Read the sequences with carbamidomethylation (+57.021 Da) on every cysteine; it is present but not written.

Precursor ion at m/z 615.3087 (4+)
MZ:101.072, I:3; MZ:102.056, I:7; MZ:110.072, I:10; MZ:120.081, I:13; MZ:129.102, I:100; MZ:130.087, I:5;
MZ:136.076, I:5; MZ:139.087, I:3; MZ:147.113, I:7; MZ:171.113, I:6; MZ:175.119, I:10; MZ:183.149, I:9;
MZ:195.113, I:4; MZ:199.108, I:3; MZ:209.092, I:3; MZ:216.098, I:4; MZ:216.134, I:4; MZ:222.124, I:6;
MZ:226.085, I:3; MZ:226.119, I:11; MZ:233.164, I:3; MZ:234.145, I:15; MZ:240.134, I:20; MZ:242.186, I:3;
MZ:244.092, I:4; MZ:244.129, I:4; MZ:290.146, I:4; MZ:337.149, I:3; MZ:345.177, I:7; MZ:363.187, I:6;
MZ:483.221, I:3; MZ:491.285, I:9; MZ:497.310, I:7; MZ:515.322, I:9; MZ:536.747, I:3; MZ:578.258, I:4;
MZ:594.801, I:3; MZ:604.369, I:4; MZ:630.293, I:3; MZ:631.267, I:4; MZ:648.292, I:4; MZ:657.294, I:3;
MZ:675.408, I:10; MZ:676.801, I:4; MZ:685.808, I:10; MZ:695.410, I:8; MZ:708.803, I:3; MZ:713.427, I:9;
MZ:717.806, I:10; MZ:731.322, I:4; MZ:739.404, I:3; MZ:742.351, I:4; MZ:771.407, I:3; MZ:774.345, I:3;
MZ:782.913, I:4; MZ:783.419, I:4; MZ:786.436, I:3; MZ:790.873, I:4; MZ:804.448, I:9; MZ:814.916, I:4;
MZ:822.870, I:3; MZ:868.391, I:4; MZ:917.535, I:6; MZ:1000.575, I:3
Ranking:
1. EKNESNKSSFDKM(+15.99)IEAIKESK, probability 99%
PTMs: oxidation on M13
Theoretical neutral mass: 2457.2057 Da
Intensity explained: 55%
Bonds covered: 10 of 20
Protein match: FACT complex subunit SPT16 (SUPT16H, Q9Y5B9)
Location: 109-129
Measured neutral mass: 2457.206 Da
Order taken from the database: E1-K7, S9-M13
Identified fragments: 129.102 is y1-18; 240.134 is b2-18; 234.145 is y2; 120.081 is immonium F; 675.408 is y6; 491.285 is y4; 804.448 is y7; 147.113 is y1; 345.177 is y3-18; 102.056 is a1; 363.187 is y3; 917.535 is y8; 130.087 is y1-17; 783.419 is y14-64^2 13C; 216.134 is y2-18; 782.913 is y14-64^2; 604.369 is y5; 814.916 is y14^2; 786.436 is y7-18; 483.221 is b4-18; 771.407 is y13^2; 1000.575 is y9-64; 739.404 is y13-64^2

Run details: Sample origin: Homo sapiens. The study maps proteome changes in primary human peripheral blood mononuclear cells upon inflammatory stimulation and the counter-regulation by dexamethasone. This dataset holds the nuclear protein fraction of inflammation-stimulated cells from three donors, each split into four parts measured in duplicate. Conditions of this sample: material: peripheral blood mononuclear cells; treatment: inflammatory stimulation; extract: nuclear proteins; method: Q Exactive LC-MS/MS. Proteins were digested with trypsin. Fragmentation by HCD.